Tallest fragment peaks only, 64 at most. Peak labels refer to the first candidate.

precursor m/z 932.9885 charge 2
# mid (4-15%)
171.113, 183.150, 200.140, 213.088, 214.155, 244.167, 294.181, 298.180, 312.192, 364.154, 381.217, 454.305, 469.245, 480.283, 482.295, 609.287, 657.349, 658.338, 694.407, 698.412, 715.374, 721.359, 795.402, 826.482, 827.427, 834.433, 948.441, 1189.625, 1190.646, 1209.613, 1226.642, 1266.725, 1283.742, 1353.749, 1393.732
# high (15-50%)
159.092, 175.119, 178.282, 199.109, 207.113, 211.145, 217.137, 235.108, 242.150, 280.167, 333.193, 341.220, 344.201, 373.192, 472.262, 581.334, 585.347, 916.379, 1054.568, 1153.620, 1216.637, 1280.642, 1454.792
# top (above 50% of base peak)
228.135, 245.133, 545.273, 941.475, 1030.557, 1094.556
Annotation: 721.359 y6 | 834.433 y7 +I | 1094.556 y9 +PY | 1280.642 y10 +W | 1393.732 y11 +L | 245.133 b2 +ML | 344.201 b3 +V | 472.262 b4 +Q | 585.347 b5 +L | 1030.557 y9-CH4SO | 1216.637 y10-CH4SO | 217.137 a2 | 341.220 LVQ internal | 454.305 LVQL internal | 159.092 imm(W)
Peptide call: MLVQLWPYINDM(ox)VVK
Confidence in the match: secure
Alternatives: nothing close
Mods: oxidation on M12; Calculated monoisotopic mass: 1863.9627 Da; Precursor error: -0.1 ppm; Intensity explained: 36%; Backbone bonds with an ion: 7 of 14; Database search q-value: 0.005; Precursor neutral mass: 1863.962 Da; Residues whose order the peaks leave open: M1-L2, P7-Y8, N10-K15

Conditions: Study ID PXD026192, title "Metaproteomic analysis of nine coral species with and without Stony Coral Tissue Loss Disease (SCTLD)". Conditions of this sample: organism: Diploria labyrinthiformis; material: coral nubbin (tissue with skeleton). The peptides result from digestion with trypsin. The instrument used was Orbitrap Fusion Lumos.